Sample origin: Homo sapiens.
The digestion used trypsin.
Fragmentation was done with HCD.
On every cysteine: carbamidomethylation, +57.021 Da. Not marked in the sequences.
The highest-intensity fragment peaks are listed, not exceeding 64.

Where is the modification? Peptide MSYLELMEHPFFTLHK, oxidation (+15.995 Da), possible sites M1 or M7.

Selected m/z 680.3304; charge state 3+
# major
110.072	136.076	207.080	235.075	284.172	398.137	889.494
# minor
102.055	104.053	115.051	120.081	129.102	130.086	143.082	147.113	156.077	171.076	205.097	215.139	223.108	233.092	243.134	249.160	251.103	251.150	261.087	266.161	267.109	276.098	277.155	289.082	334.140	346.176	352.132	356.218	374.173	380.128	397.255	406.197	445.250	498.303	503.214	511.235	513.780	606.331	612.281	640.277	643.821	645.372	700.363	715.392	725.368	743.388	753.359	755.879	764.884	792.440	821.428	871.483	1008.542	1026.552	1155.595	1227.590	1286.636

It is M1, and not M7, that fits b2 at 235.075, b3 at 398.137 and y12^2 at 764.884. It is on M1, making the peptide M[Oxidation]SYLELMEHPFFTLHK.

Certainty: 99%
Assignments: 102.055 immonium E; 104.053 immonium M; 110.072 immonium H; 120.081 immonium F; 129.102 y1-18; 130.086 y1-17; 136.076 immonium Y; 147.113 y1; 171.076 b2-64; 207.080 a2; 215.139 int. TL; 223.108 int. SY-28; 233.092 int. SY-18; 235.075 b2; 243.134 int. LE; 249.160 int. YL-28; 251.103 int. SY; 251.150 int. LH; 266.161 y2-18; 267.109 int. EH; 277.155 int. YL; 284.172 y2; 334.140 b3-64; 356.218 int. LEL; 374.173 int. ELM; 380.128 b3-18; 397.255 y3; 398.137 b3; 406.197 int. YLE; 445.250 y7^2; 498.303 y4; 503.214 int. ELME; 511.235 int. LMEH; 513.780 y8^2; 606.331 int. PFFTL; 643.821 y10^2; 645.372 y5; 700.363 y11^2; 743.388 int. PFFTLH; 755.879 y12-18^2; 764.884 y12^2; 792.440 y6; 821.428 y13^2; 871.483 y7-18; 889.494 y7; 1008.542 y8-18; 1026.552 y8; 1155.595 y9; 1286.636 y10